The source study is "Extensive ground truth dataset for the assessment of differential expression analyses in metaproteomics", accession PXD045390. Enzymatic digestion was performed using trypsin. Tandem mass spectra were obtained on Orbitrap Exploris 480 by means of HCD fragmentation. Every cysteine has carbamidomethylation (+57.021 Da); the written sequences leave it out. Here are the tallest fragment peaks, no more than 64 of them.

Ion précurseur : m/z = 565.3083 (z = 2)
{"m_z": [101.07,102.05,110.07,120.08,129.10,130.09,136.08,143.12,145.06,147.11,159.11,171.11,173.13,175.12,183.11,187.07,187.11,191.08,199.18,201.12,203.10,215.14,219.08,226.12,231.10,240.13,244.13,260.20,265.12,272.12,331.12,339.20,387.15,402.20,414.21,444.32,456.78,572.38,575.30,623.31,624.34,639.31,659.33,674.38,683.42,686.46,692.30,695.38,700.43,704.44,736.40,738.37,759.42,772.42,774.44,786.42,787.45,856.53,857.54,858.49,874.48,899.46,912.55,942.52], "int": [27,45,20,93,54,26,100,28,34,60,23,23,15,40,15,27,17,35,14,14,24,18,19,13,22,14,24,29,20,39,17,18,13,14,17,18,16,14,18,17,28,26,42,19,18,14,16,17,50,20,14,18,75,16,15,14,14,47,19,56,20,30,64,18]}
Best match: GDVVDEAALIK - 99%
Elemental formula: C49H84N12O18 | Precursor mass error: -0.5 ppm | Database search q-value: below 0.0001 | Observed mass: 1128.602 Da | Residues the ladder does not order: G1-V3, D5-A7, A8-L9
Interpreted peaks:
y7 759.42
y1 147.11
y8 858.49
y1-H2O 129.10
imm(E) 102.05
b3 272.12
a2 145.06
y2 260.20
y1-NH3 130.09
a3 244.13
y4 444.32
int DEAA 387.15